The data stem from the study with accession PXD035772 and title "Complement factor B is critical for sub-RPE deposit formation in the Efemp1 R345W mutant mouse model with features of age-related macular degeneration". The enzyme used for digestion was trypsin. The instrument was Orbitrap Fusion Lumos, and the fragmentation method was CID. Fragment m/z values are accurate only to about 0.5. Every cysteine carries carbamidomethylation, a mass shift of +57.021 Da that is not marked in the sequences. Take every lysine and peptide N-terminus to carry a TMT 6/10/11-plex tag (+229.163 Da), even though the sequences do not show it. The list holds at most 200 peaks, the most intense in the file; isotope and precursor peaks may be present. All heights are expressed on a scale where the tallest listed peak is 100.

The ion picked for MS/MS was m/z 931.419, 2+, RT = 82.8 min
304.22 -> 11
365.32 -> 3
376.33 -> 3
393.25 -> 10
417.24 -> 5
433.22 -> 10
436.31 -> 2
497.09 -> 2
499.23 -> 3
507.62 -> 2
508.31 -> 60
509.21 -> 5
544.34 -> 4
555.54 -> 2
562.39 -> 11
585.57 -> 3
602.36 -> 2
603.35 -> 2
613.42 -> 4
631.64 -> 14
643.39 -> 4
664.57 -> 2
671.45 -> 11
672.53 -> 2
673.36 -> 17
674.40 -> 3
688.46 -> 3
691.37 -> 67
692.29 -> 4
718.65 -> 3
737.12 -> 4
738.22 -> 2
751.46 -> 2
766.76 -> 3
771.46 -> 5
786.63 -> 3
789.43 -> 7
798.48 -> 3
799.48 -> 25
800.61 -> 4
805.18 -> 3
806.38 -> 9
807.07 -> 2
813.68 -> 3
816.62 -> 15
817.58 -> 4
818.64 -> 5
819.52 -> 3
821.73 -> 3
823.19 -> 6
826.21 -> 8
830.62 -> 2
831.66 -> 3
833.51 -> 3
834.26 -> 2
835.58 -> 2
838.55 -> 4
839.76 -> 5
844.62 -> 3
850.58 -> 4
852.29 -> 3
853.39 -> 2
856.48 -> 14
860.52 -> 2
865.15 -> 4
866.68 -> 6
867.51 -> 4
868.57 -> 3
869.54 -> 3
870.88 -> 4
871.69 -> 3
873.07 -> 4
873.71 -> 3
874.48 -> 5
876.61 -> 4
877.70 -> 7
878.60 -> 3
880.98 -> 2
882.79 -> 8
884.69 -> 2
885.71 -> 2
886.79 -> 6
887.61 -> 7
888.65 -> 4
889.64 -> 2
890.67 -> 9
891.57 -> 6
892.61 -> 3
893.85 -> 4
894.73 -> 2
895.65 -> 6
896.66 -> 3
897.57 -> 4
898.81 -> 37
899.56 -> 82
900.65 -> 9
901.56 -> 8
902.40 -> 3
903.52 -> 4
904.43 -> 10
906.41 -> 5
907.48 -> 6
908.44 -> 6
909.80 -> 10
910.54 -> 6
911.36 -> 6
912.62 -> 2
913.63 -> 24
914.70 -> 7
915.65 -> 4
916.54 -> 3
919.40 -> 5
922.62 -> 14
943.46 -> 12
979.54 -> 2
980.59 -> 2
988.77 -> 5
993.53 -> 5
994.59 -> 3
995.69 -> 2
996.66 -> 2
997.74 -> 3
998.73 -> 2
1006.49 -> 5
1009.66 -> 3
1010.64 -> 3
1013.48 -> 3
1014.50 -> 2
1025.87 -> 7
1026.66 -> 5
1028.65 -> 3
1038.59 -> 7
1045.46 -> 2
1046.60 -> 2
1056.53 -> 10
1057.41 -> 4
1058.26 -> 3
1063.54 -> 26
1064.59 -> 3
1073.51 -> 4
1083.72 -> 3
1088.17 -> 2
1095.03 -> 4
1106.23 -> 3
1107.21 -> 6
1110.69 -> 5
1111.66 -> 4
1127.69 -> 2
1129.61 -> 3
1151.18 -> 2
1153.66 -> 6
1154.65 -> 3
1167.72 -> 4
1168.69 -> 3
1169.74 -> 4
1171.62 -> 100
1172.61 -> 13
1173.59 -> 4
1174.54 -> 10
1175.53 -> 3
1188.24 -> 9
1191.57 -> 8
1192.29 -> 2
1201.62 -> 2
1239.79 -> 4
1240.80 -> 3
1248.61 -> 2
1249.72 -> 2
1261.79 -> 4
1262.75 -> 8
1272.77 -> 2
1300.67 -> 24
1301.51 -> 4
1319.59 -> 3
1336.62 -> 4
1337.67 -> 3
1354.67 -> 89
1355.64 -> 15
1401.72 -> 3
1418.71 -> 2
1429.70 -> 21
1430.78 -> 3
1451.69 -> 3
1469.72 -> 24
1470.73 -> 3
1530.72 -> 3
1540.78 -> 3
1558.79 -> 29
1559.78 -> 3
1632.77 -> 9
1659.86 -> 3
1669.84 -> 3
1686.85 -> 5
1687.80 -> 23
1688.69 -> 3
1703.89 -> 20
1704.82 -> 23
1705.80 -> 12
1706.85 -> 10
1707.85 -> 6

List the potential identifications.
#1 YDYQGSLDEEEER	very high

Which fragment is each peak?
304.22 [y2]; 365.32 [a1]; 393.25 [b1]; 433.22 [y3]; 508.31 [b2]; 509.21 [b2 isotope]; 544.34 [y4-18]; 562.39 [y4]; 643.39 [a3]; 671.45 [b3]; 672.53 [b3 isotope]; 673.36 [y5-18]; 691.37 [y5]; 692.29 [y5 isotope]; 771.46 [a4]; 799.48 [b4]; 800.61 [b4 isotope]; 806.38 [y6]; 838.55 [b5-18]; 856.48 [b5]; 922.62 [p-18^2]; 943.46 [b6]; 1006.49 [y8]; 1038.59 [b7-18]; 1056.53 [b7]; 1057.41 [b7 isotope]; 1063.54 [y9]; 1064.59 [y9 isotope]; 1153.66 [b8-18]; 1171.62 [b8]; 1172.61 [b8 isotope]; 1174.54 [y10-17]; 1175.53 [y10-17 isotope]; 1191.57 [y10]; 1300.67 [b9]; 1301.51 [b9 isotope]; 1336.62 [y11-18]; 1354.67 [y11]; 1355.64 [y11 isotope]; 1429.70 [b10]; 1430.78 [b10 isotope]; 1451.69 [y12-18]; 1469.72 [y12]; 1470.73 [y12 isotope]; 1540.78 [b11-18]; 1558.79 [b11]; 1559.78 [b11 isotope]; 1669.84 [b12-18]; 1687.80 [b12]; 1688.69 [b12 isotope]

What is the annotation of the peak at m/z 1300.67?
At m/z 1300.67: b9, corresponding to the first 9 residues (YDYQGSLDE), charge 1+.

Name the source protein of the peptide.
Gamma-adducin (Add3, Q9QYB5), residues 263 to 275.